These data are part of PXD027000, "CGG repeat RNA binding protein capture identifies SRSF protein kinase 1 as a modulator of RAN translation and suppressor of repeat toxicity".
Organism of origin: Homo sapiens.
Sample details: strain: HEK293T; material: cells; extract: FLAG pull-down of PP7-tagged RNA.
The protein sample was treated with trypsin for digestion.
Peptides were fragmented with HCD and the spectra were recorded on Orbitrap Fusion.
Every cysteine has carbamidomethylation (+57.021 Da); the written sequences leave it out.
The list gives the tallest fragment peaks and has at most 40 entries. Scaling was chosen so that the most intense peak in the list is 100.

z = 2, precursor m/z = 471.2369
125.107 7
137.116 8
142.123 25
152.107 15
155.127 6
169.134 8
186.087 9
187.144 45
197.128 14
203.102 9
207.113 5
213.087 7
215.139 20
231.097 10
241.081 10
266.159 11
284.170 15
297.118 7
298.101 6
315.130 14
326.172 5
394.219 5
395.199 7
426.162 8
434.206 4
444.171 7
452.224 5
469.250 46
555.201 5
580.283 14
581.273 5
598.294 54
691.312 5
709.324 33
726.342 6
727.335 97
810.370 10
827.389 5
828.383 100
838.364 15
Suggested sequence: LTEEGQEK[Label:13C(6)15N(2)]
Chance of being right: 0.99
Modifications: a heavy SILAC label on K8; Molecular formula: C32[13C]6H64N8[15N]2O17; Mass error: -0.0 ppm; Matched intensity: 81%; Neutral mass: 940.459 Da; Order not fixed by the main ion series: G5-Q6
Annotation:
125.107 7 unknown
137.116 8 y1-H2O
142.123 25 unknown
152.107 15 unknown
155.127 6 y1
169.134 8 unknown
186.087 9 internal GQ
187.144 45 a2
197.128 14 b2-H2O
203.102 9 internal TE-CO
207.113 5 unknown
213.087 7 internal TE-H2O
215.139 20 b2
231.097 10 internal TE
241.081 10 unknown
266.159 11 y2-H2O
284.170 15 y2
297.118 7 internal EGQ-H2O
298.101 6 unknown
315.130 14 internal EGQ
326.172 5 b3-H2O
394.219 5 y3-H2O
395.199 7 y3-NH3
426.162 8 unknown
434.206 4 unknown
444.171 7 internal EEGQ
452.224 5 y4-NH3
469.250 46 y4
555.201 5 unknown
580.283 14 y5-H2O
581.273 5 unknown
598.294 54 y5
691.312 5 unknown
709.324 33 y6-H2O
726.342 6 unknown
727.335 97 y6
810.370 10 y7-H2O
827.389 5 unknown
828.383 100 y7
838.364 15 unknown